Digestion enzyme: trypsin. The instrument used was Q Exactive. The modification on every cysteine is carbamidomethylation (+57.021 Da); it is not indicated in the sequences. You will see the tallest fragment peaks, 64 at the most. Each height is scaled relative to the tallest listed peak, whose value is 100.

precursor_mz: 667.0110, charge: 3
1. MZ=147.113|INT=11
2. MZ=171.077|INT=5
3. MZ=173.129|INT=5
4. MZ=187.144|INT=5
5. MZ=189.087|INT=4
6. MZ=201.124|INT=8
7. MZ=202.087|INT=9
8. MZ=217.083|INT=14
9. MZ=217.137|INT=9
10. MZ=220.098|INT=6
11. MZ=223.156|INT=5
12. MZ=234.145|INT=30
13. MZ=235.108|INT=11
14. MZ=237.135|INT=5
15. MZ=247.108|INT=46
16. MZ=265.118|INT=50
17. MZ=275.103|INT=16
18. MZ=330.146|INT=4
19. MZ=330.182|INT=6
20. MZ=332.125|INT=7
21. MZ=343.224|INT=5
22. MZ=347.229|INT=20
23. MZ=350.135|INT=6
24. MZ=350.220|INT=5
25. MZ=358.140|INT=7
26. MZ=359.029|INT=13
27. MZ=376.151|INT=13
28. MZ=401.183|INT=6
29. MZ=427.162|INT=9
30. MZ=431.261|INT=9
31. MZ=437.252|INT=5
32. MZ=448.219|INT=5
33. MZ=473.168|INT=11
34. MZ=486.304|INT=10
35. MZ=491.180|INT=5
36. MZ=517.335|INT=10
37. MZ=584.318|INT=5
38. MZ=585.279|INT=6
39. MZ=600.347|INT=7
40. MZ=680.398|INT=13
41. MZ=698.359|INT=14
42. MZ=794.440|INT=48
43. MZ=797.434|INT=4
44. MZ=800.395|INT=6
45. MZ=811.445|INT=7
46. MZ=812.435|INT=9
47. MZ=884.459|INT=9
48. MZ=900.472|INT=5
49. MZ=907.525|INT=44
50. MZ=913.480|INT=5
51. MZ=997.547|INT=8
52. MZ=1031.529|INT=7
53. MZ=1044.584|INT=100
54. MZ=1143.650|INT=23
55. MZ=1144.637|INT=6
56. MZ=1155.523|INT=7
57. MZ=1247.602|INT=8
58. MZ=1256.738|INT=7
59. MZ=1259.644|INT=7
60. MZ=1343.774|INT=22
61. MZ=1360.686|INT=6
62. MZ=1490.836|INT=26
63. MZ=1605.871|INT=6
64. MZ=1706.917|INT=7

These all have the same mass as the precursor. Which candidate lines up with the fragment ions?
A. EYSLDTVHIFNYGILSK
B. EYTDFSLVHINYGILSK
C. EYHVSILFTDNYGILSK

B; EYTDFSLVHINYGILSK. In terms of matched b and y ions, the counts are 7 for A, 14 for B and 7 for C.

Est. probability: 0.99
Fragment matches: y1 = 147.113; y2 = 234.145; y3 = 347.229; y5 = 517.335; y6 = 680.398; y7 = 794.440; y8 = 907.525; y9 = 1044.584; y10 = 1143.650; y11 = 1256.738; y12 = 1343.774; y13 = 1490.836; y14 = 1605.871; y15 = 1706.917; b2-H2O = 275.103; b3-H2O = 376.151; b4-H2O = 491.180; a2 = 265.118; int(SL-CO) = 173.129; int(TD-CO) = 189.087; int(SL) = 201.124; int(TD) = 217.083; int(FS) = 235.108; int(VH) = 237.135; int(DFS-H2O) = 332.125; int(DFS) = 350.135; int(LVH) = 350.220; int(SLVH) = 437.252; int(INYG) = 448.219